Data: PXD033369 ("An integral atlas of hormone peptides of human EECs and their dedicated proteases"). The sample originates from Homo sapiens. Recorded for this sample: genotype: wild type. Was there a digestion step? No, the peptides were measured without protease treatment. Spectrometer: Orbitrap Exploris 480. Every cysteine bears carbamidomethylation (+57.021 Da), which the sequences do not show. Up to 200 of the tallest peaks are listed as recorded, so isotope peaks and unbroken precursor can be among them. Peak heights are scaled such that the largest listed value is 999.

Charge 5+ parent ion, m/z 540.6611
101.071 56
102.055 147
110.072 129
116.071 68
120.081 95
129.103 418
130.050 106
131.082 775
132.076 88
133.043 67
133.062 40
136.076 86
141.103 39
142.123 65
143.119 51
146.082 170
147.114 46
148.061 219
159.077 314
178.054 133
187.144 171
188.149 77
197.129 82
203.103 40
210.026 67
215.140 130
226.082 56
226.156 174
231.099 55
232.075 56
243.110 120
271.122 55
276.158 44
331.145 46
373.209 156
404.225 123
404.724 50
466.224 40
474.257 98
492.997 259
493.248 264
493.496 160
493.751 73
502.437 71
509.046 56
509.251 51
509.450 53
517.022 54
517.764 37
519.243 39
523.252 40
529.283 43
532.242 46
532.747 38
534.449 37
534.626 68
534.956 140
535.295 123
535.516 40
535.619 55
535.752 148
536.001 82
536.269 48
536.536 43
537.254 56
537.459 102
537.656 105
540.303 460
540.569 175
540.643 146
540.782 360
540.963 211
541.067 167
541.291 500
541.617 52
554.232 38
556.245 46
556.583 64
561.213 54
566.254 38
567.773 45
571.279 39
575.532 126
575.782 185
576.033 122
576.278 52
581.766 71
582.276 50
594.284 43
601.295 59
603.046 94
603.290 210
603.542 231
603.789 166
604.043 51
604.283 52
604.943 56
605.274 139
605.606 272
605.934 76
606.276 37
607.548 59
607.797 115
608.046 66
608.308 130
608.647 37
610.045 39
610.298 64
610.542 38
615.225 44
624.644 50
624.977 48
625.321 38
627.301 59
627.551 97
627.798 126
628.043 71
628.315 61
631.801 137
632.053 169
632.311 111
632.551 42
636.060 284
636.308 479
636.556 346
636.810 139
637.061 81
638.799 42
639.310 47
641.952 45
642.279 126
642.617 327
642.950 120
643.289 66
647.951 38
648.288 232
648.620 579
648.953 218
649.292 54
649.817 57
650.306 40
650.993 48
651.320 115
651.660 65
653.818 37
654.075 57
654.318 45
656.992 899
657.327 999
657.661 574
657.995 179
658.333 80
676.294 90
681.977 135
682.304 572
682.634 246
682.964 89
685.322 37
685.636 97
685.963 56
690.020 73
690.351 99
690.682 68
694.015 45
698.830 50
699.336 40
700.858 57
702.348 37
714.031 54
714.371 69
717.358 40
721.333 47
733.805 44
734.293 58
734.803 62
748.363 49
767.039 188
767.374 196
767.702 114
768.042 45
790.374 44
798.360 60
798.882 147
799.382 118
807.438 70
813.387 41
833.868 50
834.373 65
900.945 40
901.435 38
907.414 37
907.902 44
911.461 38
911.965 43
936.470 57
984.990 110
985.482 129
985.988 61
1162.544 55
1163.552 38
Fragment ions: 148.06 (y1 +E); 276.16 (y2 +K); 373.21 (y3 +P); 474.26 (y4 +T); 807.44 (y7 +PHV); 404.23 (y7++); 594.28 (y10++ +CGY); 900.95 (y15++); 936.47 (y16++ +A); 624.64 (y16+++); 984.99 (y17++ +P); 656.99 (y17+++); 690.02 (y18+++ +V); 767.04 (y20+++ +CA); 509.05 (y22^5 +NQ); 523.25 (y23^5 +A); 159.08 (b2 +SA); 561.21 (b5 +NQC); 649.82 (b12++); 130.05 (y1-H2O); 615.23 (b6-NH3); 748.36 (b14-NH3++); 131.08 (a2); 537.25 (precursor-NH3^5); 331.15 (int CAV); 101.07 (Q immonium); 102.06 (E immonium); 110.07 (H immonium); 133.04 (C(cam) immonium); 136.08 (Y immonium); 404.72 (y7++ 13C); 509.25 (y22^5 13C); 509.45 (y22^5 13C2); 537.46 (precursor-NH3^5 13C); 537.66 (precursor-NH3^5 13C2); 624.98 (y16+++ 13C); 657.33 (y17+++ 13C); 657.66 (y17+++ 13C2); 658.00 (y17+++ 13C3); 690.35 (y18+++ 13C); 690.68 (y18+++ 13C2); 767.37 (y20+++ 13C); 767.70 (y20+++ 13C2); 768.04 (y20+++ 13C3)
Suggested sequence: SANQCAVPAKDRVDCGYPHVTPKE (90%)
Precursor mass error: +3.7 ppm
Explained intensity: 29%
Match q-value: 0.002
Observed mass: 2698.269 Da